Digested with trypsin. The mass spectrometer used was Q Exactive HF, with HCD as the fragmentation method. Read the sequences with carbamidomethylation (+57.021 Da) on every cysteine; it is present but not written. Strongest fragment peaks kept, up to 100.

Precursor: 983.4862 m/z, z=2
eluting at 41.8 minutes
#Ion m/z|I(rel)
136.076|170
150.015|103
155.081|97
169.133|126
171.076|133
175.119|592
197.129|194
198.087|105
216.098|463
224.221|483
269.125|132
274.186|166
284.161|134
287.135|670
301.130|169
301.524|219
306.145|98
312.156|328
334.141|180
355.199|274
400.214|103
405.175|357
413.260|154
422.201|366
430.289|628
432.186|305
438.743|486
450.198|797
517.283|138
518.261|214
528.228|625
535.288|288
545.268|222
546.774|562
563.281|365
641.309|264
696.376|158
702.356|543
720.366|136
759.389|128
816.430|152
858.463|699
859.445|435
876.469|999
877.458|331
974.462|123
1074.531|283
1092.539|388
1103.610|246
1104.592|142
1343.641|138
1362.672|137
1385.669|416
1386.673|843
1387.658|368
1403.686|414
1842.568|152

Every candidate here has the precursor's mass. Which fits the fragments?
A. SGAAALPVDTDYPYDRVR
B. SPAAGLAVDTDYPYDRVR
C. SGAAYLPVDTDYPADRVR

Candidate C, SGAAYLPVDTDYPADRVR. b and y ions that find a matching peak: 5 for A, 3 for B and 12 for C.

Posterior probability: 99%
Peak annotations: 876.469 = y7+; 1386.673 = y12-NH3+; 450.198 = b5+; 858.463 = y7-H2O+; 287.135 = b4+; 430.289 = y3+; 528.228 = int(PVDTD); 175.119 = y1+; 546.774 = y9++; 702.356 = y12++; 216.098 = b3+; 859.445 = y7-NH3+; 1385.669 = y12-H2O+; 1403.686 = y12+; 1092.539 = y9+; 422.201 = a5+; 563.281 = b6+; 312.156 = int(PVD); 432.186 = b5-H2O+; 535.288 = a6+; 1074.531 = y9-H2O+; 545.268 = b6-H2O+; 197.129 = int(PV); 136.076 = Y immonium; 274.186 = y2+; 696.376 = y6-NH3+; 413.260 = y3-NH3+; 269.125 = b4-H2O+; 169.133 = int(PV-CO); 974.462 = y8-NH3+; 198.087 = b3-H2O+; 306.145 = int(AAY)